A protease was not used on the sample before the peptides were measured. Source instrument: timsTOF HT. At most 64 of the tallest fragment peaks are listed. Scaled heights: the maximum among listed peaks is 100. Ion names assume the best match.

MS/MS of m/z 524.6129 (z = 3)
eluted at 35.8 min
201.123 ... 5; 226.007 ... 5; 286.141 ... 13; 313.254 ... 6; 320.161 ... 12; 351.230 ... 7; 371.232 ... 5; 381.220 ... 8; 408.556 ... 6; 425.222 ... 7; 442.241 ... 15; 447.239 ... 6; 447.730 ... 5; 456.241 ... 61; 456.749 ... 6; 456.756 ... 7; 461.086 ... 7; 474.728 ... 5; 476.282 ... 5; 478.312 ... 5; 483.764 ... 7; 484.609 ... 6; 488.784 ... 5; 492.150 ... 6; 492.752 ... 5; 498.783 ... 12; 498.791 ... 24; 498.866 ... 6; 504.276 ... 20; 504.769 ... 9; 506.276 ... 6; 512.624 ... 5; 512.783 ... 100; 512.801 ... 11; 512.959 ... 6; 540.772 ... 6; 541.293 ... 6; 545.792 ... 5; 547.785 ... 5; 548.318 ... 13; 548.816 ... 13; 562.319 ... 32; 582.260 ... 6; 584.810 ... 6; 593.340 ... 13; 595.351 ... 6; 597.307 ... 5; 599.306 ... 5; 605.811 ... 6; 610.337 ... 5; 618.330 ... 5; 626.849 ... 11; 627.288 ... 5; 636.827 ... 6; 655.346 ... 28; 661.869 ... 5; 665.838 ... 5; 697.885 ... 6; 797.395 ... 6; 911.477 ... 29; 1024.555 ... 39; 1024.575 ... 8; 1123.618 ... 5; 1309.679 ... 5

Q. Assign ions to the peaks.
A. 320.161 = y3 +GLM, 478.312 = b4, 593.340 = b5 +D, 911.477 = b8 +NFG, 456.241 = b8^2+, 1024.555 = b9 +I, 512.783 = b9^2+, 1123.618 = b10 +V, 562.319 = b10^2+, 626.849 = b11^2+ +E, 1309.679 = b12 +G, 655.346 = b12^2+, 447.239 = b8-H2O^2+, 447.730 = b8-NH3^2+, 504.276 = b9-NH3^2+, 618.330 = b11-NH3^2+, 313.254 = a3, 286.141 = int(VEG)

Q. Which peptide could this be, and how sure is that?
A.
* KVIHDNFGIVEGLM (near certain, 99%)

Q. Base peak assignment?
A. m/z 512.783 = b9^2+; the first 9 residues (KVIHDNFGI), charge 2+.

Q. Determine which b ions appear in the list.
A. b4, b5, b8, b9, b10, b11 and b12.